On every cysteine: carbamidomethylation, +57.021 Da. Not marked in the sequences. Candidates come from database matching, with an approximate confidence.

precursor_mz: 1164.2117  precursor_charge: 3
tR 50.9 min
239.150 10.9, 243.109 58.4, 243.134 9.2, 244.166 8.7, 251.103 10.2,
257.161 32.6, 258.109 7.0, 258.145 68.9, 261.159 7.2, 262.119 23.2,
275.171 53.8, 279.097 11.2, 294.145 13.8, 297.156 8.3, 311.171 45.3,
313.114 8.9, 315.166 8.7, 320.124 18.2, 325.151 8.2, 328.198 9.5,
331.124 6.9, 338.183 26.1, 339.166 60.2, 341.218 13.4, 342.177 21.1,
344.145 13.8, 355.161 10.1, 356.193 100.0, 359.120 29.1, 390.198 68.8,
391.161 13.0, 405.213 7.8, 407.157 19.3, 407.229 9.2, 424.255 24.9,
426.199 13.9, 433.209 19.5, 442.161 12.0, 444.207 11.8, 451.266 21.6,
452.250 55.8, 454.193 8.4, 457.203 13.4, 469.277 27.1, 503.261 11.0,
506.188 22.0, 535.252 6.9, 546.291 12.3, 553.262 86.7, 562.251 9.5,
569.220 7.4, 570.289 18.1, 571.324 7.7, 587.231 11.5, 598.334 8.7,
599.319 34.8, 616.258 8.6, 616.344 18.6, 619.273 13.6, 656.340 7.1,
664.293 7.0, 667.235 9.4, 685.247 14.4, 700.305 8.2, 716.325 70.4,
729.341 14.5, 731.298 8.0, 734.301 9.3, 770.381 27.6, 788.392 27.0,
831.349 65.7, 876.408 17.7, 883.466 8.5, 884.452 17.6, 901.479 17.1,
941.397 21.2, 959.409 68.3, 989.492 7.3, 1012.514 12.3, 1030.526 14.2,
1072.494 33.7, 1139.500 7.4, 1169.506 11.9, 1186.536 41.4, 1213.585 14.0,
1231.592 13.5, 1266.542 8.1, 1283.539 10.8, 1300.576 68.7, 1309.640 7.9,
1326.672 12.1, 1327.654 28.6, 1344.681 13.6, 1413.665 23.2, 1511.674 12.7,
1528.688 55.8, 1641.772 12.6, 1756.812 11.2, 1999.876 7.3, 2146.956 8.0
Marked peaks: 275.171 = y2+, 390.198 = y3+, 553.262 = y4+, 716.325 = y5+, 831.349 = y6+, 959.409 = y7+, 1072.494 = y8+, 1186.536 = y9+, 1300.576 = y10+, 1413.665 = y11+, 1528.688 = y12+, 1641.772 = y13+, 1756.812 = y14+, 1999.876 = y16+, 2146.956 = y17+, 1511.674 = y25++, 243.109 = b2+, 356.193 = b3+, 469.277 = b4+, 616.344 = b5+, 788.392 = b7+, 901.479 = b8+, 1030.526 = b9+, 1231.592 = b11+, 1344.681 = b12+, 257.161 = y2-H2O+, 258.145 = y2-NH3+, 535.252 = y4-H2O+, 941.397 = y7-H2O+, 1169.506 = y9-NH3+, 338.183 = b3-H2O+, 339.166 = b3-NH3+, 451.266 = b4-H2O+, 452.250 = b4-NH3+, 598.334 = b5-H2O+, 599.319 = b5-NH3+, 656.340 = b6-NH3+, 770.381 = b7-H2O+, 883.466 = b8-H2O+, 884.452 = b8-NH3+, 1012.514 = b9-H2O+, 1213.585 = b11-H2O+, 1326.672 = b12-H2O+, 1327.654 = b12-NH3+, 328.198 = a3+, 243.134 = int(IE), 251.103 = int(DY-CO), 261.159 = int(LF), 262.119 = int(FN), 279.097 = int(DY), 297.156 = int(SNI-H2O), 313.114 = int(ESN-H2O), 315.166 = int(SNI), 320.124 = int(FGD), 331.124 = int(ESN), 341.218 = int(NIL), 342.177 = int(LNN), 344.145 = int(DID), 359.120 = int(NED), 391.161 = int(FNE), 407.157 = int(QDY), 433.209 = int(LFGD), 442.161 = int(DYY), 444.207 = int(IESN), 457.203 = int(DLNN), 506.188 = int(FNED)
Call: QNILFGDIESNIFNEDIDLNNIQDYYDQK
Confidence: 99%
Other candidates: none
Formula: C154H228N38O55; Theoretical neutral mass: 3489.6212 Da; Error: -2.3 ppm; Bond coverage: 23 of 28; Source protein: RNA (Uracil-5-)methyltransferase, putative (PF3D7_1133800, Q8II27); Location: 367-395; Precursor neutral mass: 3489.613 Da

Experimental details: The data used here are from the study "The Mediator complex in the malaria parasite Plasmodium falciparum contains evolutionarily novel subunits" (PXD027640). The sample under study is from Plasmodium falciparum 3D7. Sample conditions: strain: 3D7; genotype: PfMed31 HA-tagged; treatment: bait: PfMed31-HA. The proteins underwent trypsin digestion. Spectrometer: Q Exactive.